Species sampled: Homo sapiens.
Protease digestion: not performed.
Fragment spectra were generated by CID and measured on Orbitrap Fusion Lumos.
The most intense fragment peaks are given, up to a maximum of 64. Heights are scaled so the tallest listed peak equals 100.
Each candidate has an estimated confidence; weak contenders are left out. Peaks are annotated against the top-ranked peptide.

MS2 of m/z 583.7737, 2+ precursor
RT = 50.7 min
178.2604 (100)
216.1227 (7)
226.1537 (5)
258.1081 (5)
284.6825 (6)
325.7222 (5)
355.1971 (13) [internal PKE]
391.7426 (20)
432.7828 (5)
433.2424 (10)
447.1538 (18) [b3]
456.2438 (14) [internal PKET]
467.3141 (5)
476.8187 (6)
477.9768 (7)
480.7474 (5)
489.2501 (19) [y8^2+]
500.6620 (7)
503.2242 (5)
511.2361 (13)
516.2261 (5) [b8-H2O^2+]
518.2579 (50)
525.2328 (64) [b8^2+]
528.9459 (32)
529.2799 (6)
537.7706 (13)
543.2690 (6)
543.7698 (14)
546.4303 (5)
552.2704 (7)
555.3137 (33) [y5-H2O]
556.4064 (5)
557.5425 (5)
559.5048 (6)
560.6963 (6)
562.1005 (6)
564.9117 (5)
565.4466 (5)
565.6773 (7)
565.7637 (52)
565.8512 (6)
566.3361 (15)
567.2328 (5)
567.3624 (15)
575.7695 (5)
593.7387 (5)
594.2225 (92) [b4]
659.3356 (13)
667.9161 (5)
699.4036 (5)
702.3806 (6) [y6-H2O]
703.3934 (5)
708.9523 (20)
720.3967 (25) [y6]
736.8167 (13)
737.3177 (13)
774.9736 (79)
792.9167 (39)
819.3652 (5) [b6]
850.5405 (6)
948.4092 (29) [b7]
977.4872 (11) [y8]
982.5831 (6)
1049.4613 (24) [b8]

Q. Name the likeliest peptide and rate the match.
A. [+42.0106]-M[+15.9949]EQFPKETV (high)